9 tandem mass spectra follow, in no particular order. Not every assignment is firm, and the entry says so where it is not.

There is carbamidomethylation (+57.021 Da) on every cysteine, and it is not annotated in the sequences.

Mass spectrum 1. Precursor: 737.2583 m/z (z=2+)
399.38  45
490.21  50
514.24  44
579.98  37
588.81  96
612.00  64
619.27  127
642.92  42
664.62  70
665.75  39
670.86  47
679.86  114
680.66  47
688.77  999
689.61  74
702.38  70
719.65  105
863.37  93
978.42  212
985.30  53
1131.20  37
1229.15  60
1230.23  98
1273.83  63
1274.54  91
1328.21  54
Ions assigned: no ion series assigned
Candidates, best first: unknown
Measured neutral mass: 1472.502 Da

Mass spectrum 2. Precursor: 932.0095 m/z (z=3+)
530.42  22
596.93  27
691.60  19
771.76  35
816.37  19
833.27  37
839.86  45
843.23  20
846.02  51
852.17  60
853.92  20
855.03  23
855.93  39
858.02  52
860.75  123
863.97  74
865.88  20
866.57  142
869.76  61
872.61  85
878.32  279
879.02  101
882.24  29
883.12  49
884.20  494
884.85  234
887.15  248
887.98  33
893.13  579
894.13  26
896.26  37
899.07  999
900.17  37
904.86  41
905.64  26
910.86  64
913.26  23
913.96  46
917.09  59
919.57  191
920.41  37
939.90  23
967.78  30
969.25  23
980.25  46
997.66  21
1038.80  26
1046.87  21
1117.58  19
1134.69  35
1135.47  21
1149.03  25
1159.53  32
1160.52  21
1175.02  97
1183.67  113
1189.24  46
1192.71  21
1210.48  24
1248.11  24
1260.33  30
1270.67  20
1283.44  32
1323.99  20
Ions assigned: no ion series assigned
Candidates, best first: no confident match
Measured neutral mass: 2793.007 Da

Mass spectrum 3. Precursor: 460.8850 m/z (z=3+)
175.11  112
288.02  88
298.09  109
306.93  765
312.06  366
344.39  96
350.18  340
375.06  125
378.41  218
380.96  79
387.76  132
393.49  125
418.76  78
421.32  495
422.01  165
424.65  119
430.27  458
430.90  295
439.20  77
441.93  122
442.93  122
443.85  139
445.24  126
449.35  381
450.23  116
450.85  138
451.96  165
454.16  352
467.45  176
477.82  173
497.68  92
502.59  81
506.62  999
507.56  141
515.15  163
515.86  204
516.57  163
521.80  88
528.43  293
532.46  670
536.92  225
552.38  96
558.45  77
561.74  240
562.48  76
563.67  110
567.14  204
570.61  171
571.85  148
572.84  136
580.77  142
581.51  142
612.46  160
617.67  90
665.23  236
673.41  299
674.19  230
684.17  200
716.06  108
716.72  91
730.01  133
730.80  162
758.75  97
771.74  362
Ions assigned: no ion series assigned
Candidates, best first: not identified
Measured neutral mass: 1379.633 Da

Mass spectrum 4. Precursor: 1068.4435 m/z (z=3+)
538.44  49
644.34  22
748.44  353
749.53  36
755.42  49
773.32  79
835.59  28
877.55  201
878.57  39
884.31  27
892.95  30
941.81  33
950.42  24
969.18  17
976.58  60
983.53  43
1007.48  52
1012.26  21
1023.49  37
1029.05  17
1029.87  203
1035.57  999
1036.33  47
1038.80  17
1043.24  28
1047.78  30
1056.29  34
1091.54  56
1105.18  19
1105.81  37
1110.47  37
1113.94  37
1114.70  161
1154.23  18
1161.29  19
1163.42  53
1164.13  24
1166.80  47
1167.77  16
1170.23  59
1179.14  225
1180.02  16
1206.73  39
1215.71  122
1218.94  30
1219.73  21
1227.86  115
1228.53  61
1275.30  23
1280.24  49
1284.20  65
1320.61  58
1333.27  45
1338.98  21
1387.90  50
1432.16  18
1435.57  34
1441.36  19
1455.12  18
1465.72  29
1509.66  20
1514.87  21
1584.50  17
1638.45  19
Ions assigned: 644.34 = b6, 748.44 = y6, 749.53 = y6 M+1, 773.32 = b7, 835.59 = b15-H3PO4^2, 877.55 = y7, 878.57 = y7 M+1, 884.31 = b15^2, 892.95 = b16-H3PO4^2, 941.81 = b16^2, 976.58 = y8, 983.53 = b9, 1007.48 = b18-H3PO4^2, 1035.57 = parent-H3PO4^3, 1091.54 = y9, 1110.47 = y18^2, 1113.94 = b19^2, 1114.70 = b20-H3PO4^2, 1163.42 = b20^2, 1179.14 = b21-H3PO4^2, 1215.71 = y20^2, 1218.94 = b21-H2O^2, 1227.86 = b21^2 or b22-H3PO4^2, 1280.24 = y21^2, 1284.20 = b23-H3PO4^2, 1320.61 = y11, 1333.27 = b23^2, 1435.57 = y12, 1465.72 = b26-H3PO4^2, 1509.66 = b13, 1514.87 = b26^2
Candidates, best first:
  LGEESKEPLS[Phospho]DEDEEDNDDVEPISEFR at M+1, 0.90
Intensity explained: 74%
Measured neutral mass: 3202.309 Da (M+1 peak)

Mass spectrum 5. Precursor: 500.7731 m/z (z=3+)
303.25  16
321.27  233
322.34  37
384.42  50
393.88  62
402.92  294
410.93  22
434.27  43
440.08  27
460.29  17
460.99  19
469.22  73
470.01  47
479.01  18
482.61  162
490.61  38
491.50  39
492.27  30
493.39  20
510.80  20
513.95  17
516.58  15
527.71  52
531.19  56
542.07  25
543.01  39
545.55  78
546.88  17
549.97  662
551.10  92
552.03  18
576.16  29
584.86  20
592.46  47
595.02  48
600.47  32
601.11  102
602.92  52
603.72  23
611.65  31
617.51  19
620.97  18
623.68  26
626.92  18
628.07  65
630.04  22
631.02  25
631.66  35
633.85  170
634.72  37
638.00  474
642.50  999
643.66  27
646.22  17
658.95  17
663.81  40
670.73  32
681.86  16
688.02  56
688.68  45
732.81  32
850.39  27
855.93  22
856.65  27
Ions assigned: no ion series assigned
Candidates, best first: no peptide assigned
Measured neutral mass: 1499.297 Da

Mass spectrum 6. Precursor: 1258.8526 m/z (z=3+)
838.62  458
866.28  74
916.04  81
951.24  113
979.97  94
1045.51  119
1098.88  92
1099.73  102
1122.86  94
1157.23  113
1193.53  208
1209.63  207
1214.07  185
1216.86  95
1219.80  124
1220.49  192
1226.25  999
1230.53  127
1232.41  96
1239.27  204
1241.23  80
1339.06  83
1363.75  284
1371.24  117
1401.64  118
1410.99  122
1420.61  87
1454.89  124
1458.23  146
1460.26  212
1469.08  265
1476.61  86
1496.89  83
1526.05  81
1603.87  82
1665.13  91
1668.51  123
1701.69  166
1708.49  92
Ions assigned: 838.62 = y8, 979.97 = y17^2, 1098.88 = y10, 1122.86 = y20^2, 1157.23 = y21-H3PO4^2, 1216.86 = b20^2, 1226.25 = parent-H3PO4^3, 1339.06 = b22^2, 1363.75 = b23-H3PO4^2, 1401.64 = y24^2, 1460.26 = b24-H2O^2, 1701.69 = b14 or y15
Candidates, best first:
  FTVDLDS[Phospho]DEDFS[Phospho]GLDEKDEDEDFLPLDATPPK, 0.60
  FT[Phospho]VDLDSDEDFS[Phospho]GLDEKDEDEDFLPLDATPPK, 0.20
  FT[Phospho]VDLDS[Phospho]DEDFSGLDEKDEDEDFLPLDATPPK, 0.05
Measured neutral mass: 3773.536 Da

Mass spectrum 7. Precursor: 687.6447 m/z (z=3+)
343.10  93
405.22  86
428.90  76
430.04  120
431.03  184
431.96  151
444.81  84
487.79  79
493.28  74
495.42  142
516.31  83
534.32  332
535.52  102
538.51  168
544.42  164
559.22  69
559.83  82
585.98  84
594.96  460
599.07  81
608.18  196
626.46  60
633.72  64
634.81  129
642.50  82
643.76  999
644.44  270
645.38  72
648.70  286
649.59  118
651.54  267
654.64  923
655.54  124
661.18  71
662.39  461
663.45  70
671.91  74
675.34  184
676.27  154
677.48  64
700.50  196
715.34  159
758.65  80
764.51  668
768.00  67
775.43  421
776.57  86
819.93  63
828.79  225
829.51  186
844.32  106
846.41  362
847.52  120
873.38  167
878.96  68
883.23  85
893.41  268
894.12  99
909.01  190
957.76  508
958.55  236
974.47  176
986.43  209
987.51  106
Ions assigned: 405.22 = y3, 444.81 = b8-H3PO4^2, 487.79 = y8^2, 495.42 = b9-H3PO4^2, 516.31 = y4-H2O, 534.32 = y4, 538.51 = y9^2, 544.42 = b9^2, 559.22 = b10-H3PO4^2, 594.96 = y10^2 or b11-H3PO4^2, 643.76 = b11^2, 651.54 = b12-H3PO4^2, 654.64 = parent-H3PO4^3, 661.18 = b5, 662.39 = y5, 663.45 = y5 M+1, 700.50 = b12^2, 764.51 = b13^2, 775.43 = y6, 776.57 = y6 M+1, 819.93 = b14-H2O^2, 846.41 = y7, 847.52 = y7 M+1, 873.38 = b7, 893.41 = b15^2, 909.01 = b16-H3PO4^2, 957.76 = b16^2, 974.47 = y8, 986.43 = b8, 987.51 = b8 M+1
Candidates, best first:
  RS[Phospho]YSSPDITQALQEEEK, 0.45
  RSYSS[Phospho]PDITQALQEEEK, 0.40
  RSYS[Phospho]SPDITQALQEEEK, 0.10
Measured neutral mass: 2059.912 Da

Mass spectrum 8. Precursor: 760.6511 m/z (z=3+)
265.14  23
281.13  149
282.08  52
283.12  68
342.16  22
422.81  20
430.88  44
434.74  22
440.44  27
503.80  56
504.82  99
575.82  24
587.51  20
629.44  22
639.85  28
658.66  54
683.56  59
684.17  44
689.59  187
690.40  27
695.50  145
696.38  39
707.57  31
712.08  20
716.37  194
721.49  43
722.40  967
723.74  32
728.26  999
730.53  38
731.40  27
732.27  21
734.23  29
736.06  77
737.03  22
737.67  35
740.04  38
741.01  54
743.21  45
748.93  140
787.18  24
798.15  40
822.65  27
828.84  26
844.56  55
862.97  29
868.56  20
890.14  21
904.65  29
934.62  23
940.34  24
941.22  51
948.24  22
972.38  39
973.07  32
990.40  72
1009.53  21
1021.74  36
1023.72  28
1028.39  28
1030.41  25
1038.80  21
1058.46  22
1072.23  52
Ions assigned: 629.44 = b6, 728.26 = parent-H3PO4^3, 844.56 = y8, 940.34 = b18-H3PO4^2
Candidates, best first:
  HTFSGVAS[Phospho]VESSS[Phospho]GEAFHVGK, 0.20
  HTFSGVAS[Phospho]VES[Phospho]SSGEAFHVGK, 0.15
  HTFSGVAS[Phospho]VESS[Phospho]SGEAFHVGK, 0.15
  HTFS[Phospho]GVASVESSS[Phospho]GEAFHVGK, 0.10
  something unlisted, 0.40
Measured neutral mass: 2278.931 Da

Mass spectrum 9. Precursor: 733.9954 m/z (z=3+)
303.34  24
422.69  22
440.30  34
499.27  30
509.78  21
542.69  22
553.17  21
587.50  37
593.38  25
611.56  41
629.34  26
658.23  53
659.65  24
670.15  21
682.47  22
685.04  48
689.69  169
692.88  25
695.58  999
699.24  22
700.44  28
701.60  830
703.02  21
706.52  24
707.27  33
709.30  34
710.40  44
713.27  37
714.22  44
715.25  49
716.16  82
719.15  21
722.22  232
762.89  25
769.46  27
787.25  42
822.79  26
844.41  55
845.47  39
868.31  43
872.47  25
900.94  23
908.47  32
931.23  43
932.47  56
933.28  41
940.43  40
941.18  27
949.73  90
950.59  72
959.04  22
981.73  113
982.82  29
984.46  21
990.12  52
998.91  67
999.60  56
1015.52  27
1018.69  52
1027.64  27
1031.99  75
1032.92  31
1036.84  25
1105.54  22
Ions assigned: 499.27 = b10-H3PO4^2, 509.78 = y10^2, 542.69 = b11-H3PO4^2, 553.17 = y11^2, 701.60 = parent-H3PO4^3, 787.25 = y7, 844.41 = y8, 868.31 = b9-H3PO4, 931.23 = y9, 949.73 = b19-H3PO4^2 or b18^2, 981.73 = y19^2, 1031.99 = y20^2, 1105.54 = y11
Candidates, best first:
  HTFSGVAS[Phospho]VESSSGEAFHVGK, 0.70
  HTFS[Phospho]GVASVESSSGEAFHVGK, 0.15
  HTFSGVASVES[Phospho]SSGEAFHVGK, 0.05
Measured neutral mass: 2198.964 Da

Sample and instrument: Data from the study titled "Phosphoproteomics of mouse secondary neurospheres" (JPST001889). The biological material was derived from Mus musculus. Proteins extracted from secondary neurospheres, digested, phosphopeptides enriched by HAMMOC (hydroxy acid-modified metal oxide chromatography), label-free nanoLC-MS/MS on LTQ Orbitrap, Mascot search, phosphopeptide peak areas clustered. Digested with trypsin. Data were collected on LTQ Orbitrap. Fragments were measured at unit resolution, so match them within 0.5 m/z.